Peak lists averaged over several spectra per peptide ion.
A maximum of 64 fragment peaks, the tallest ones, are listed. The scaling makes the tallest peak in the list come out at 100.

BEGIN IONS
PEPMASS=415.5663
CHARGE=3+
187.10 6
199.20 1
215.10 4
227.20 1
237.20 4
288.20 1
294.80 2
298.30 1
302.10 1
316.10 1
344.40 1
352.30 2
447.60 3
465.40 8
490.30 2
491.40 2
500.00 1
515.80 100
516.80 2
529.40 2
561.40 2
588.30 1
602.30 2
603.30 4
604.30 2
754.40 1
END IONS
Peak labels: 237.20: y4²⁺, 294.80: y5²⁺ +D, 465.40: y8²⁺ +IID, 515.80: y9²⁺ +T, 215.10: b2 +DV, 187.10: a2
ID: DVTIIDDGKLR, 0.99
Modified residues: none | Formula: C53H93N15O19 | Matched intensity: 79% | Protein match: Proline/betaine transporter (proP, P0C0L7)

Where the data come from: Sample organism: Escherichia coli. MS2 fragmentation method: CID. Fragment tolerance: 0.5 m/z.